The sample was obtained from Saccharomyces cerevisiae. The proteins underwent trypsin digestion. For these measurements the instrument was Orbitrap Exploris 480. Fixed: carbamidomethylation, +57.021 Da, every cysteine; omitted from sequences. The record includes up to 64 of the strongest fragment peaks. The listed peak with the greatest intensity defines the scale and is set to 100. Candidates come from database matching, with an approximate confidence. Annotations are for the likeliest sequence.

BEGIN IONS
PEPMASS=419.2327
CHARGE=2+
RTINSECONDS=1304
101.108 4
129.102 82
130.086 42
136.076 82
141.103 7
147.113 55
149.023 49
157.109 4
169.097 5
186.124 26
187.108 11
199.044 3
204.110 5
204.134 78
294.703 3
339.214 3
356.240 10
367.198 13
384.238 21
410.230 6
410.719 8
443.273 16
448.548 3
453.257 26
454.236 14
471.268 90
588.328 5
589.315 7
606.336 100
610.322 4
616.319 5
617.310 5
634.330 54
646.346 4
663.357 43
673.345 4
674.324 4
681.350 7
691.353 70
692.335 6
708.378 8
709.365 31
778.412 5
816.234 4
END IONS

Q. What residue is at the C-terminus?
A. Lysine, K.

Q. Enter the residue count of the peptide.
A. 8 residues in total.

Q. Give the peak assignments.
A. 147.113 [y1]; 204.134 [y2]; 367.198 [y3]; 454.236 [y4]; 610.322 [y6]; 681.350 [y7]; 384.238 [b4]; 471.268 [b5]; 634.330 [b6]; 691.353 [b7]; 129.102 [y1-H2O]; 130.086 [y1-NH3]; 186.124 [y2-H2O]; 187.108 [y2-NH3]; 453.257 [b5-H2O]; 616.319 [b6-H2O]; 617.310 [b6-NH3]; 673.345 [b7-H2O]; 674.324 [b7-NH3]; 356.240 [a4]; 443.273 [a5]; 606.336 [a6]; 663.357 [a7]; 410.230 [precursor-H2O 2+]; 410.719 [precursor-NH3 2+]; 101.108 [imm K]; 136.076 [imm Y]

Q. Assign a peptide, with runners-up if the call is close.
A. RAGVSYGK 0.99

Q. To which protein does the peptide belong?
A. Pyruvate dehydrogenase E1 component subunit alpha, mitochondrial (PDA1, P16387), residues 162 to 169.

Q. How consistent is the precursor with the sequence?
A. Referenced to the computed m/z of 419.2325, the error is +0.5 ppm.

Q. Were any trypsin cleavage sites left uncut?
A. Yes; the enzyme missed 1, after R1.